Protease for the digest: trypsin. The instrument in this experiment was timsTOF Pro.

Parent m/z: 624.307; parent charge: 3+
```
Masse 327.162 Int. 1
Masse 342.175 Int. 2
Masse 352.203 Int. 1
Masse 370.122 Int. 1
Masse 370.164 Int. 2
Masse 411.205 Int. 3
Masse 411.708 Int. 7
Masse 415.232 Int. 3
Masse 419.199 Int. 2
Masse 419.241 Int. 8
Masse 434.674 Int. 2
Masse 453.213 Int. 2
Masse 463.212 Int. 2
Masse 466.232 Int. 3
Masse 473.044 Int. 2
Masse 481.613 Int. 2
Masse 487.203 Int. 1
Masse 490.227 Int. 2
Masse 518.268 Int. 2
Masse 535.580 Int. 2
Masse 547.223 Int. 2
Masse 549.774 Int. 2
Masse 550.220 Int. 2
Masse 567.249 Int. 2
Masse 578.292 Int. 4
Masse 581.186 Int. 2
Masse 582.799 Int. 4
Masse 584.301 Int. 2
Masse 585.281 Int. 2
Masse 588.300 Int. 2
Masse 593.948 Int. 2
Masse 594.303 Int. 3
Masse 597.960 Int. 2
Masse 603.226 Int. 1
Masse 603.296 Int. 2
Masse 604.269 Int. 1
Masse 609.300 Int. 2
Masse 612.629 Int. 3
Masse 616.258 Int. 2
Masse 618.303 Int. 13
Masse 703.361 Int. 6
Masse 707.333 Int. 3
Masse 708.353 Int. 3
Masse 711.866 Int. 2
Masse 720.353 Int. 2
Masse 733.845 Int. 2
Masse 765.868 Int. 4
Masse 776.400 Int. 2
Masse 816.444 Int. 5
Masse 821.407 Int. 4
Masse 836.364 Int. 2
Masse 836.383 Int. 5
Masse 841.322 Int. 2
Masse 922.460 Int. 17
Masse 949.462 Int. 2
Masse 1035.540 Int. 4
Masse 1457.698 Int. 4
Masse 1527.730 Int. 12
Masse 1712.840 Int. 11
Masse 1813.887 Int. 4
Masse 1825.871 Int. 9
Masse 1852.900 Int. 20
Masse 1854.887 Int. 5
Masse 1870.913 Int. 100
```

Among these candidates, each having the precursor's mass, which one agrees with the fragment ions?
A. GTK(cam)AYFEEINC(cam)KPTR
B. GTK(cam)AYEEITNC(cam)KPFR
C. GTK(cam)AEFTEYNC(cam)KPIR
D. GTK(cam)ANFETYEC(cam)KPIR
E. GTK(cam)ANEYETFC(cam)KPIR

(B)
b and y ion matches: 5 for A, 15 for B, 4 for C, 4 for D and 4 for E.

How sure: 85%
Other possibilities: (cam)-GTKAYEEITNC(cam)KPFR 5%
Ions assigned under the best match: precursor = 1870.913, y7 = 922.460, precursor-H2O 3+ = 618.303, y12 = 1527.730, y13 = 1712.840, y3 = 419.241, b7 = 836.383, y14 = 1813.887, y6 = 821.407, y9 2+ = 582.799, b5 = 578.292, y8 = 1035.540, b4 = 415.232, b6 = 707.333, y6 2+ = 411.205, b8-H2O 2+ = 466.232, y8 2+ = 518.268, b8 = 949.462, y7-NH3 2+ = 453.213, b3-NH3 = 327.162